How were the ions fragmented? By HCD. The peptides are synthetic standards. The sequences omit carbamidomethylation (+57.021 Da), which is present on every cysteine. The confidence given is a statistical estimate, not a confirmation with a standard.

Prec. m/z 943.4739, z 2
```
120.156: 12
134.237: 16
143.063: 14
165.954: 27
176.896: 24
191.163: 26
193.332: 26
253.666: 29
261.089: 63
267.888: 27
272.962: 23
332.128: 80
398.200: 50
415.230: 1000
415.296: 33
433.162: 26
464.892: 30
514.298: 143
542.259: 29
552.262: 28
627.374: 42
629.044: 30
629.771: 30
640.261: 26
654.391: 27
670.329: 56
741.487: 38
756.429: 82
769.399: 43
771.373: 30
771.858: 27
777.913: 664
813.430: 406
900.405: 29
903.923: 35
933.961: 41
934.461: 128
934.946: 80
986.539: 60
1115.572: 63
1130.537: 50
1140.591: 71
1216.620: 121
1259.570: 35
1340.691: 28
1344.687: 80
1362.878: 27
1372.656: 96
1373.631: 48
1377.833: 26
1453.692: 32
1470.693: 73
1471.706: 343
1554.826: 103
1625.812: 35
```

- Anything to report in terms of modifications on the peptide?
  No, none to report.

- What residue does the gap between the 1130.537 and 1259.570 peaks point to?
  The distance between the peaks is 129.033, which fits the residue mass of glutamate (E), 129.043.

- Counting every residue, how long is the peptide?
  Residue count: 17.

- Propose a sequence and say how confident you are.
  {"MEAPLQTEMVELVPNGK": 0.99}

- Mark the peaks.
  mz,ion
261.089,b2
332.128,b3
398.200,y4-NH3
415.230,y4
514.298,y5
542.259,b5
627.374,y6
670.329,b6
756.429,y7
769.399,y14-NH3^2+
771.373,b7
777.913,y14^2+
813.430,y15^2+
900.405,b8
934.461,prec-H2O^2+
934.946,prec-NH3^2+
986.539,y9
1115.572,y10
1130.537,b10
1216.620,y11
1259.570,b11
1344.687,y12
1372.656,b12
1453.692,b13-H2O
1471.706,b13
1554.826,y14

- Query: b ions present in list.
  b2, b3, b5, b6, b7, b8, b10, b11, b12 and b13.

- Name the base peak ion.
  m/z 415.230 corresponds to y4, i.e. the last 4 residues (PNGK), charge 1+.

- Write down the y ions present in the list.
  y4, y5, y6, y7, y9, y10, y11, y12, y14 and y15.

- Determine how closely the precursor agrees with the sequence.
  Error in ppm: +0.4 (calculated m/z 943.4735).